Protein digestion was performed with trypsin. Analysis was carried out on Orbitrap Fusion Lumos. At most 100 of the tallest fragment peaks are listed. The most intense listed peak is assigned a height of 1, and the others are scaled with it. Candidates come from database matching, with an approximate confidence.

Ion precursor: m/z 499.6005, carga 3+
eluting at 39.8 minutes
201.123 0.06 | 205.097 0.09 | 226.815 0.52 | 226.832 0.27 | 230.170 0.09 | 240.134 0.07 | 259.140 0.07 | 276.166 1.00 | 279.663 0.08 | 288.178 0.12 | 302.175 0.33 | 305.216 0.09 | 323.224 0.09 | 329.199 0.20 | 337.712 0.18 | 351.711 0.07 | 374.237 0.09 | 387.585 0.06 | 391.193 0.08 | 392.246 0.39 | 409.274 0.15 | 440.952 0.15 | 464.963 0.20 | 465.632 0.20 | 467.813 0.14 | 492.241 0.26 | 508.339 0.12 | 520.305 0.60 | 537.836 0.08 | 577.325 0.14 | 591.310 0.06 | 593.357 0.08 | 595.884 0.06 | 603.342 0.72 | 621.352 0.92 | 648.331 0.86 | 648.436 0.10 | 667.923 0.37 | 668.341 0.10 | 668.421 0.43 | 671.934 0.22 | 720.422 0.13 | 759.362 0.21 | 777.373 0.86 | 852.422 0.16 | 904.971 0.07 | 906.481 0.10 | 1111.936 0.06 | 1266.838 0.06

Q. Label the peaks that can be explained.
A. y2 (276.166), y3 (391.193), y4 (492.241), y5 (591.310), y6 (648.331), y7 (777.373), b1 (392.246), b2 (520.305), b3 (621.352), b4 (720.422), b6 (906.481), y2-NH3 (259.140), y7-H2O (759.362), b3-H2O (603.342), a3 (593.357), int(TV) (201.123), intact tag (305.216)

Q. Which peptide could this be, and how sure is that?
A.
#1 (tmtpro)-SQTVEGVTDTR: 99%

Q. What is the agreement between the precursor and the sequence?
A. The deviation from the calculated m/z of 499.6007 is -0.4 ppm.

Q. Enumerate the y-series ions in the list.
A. y2, y3, y4, y5, y6 and y7.

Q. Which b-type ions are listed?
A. b1, b2, b3, b4 and b6.